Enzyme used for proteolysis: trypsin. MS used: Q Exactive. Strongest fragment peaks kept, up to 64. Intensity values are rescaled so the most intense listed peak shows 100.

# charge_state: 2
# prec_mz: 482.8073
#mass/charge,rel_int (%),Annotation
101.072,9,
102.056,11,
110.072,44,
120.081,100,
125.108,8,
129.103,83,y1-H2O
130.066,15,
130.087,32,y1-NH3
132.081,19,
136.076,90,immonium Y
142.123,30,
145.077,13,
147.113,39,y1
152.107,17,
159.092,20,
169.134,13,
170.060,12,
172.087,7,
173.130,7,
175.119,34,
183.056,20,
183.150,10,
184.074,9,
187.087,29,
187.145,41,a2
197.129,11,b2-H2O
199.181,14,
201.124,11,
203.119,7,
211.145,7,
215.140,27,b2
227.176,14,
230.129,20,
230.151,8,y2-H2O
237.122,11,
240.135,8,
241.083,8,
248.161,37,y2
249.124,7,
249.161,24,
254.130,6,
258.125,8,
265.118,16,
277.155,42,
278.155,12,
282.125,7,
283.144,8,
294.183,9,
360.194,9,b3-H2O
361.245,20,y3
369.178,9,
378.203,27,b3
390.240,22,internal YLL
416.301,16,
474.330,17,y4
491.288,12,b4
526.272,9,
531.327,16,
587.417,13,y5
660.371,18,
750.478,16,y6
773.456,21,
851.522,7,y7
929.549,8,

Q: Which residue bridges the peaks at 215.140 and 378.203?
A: The gap is 163.063, which matches tyrosine (Y), residue mass 163.063.

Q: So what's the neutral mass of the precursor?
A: 963.600 Da. Working: subtract the proton mass 1.00728 from the m/z, then multiply by 2.

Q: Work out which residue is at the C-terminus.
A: Residue: lysine (K).

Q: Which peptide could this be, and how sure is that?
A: LTYLLITK (firm, 99%)